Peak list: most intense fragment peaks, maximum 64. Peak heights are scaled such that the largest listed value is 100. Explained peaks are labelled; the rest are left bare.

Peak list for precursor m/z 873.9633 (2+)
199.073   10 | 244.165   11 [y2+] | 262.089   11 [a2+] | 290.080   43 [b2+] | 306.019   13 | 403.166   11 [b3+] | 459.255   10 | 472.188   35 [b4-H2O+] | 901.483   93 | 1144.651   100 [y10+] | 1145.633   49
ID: C(+57.02)ELSLPPFFLIADPK
Probability correct: 0.90
Chemical formula: C83H127N17O22S | Calculated mass: 1745.9062 Da | Error: +3.3 ppm | Share of listed intensity explained: 55% | Cleavages seen: 4 of 14 | Protein match: 4-hydroxythreonine-4-phosphate dehydrogenase (pdxA, Q57E57) | Position in protein: 32-46 | Protein's organism: Brucella abortus | Neutral mass: 1745.912 Da

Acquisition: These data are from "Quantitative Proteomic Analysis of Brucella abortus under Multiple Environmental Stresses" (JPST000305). Organism(s): Brucella abortus. Cells were washed, sonicated in lysis buffer, then proteins were reduced, alkylated and trypsin-digested in solution. Nano-LC C18, 195 min gradient, Q Exactive HF, data-dependent top-15 HCD, label-free quantification with Proteome Discoverer/SEQUEST. Conditions of this sample: strain: 104-M; material: cells. Enzyme: trypsin.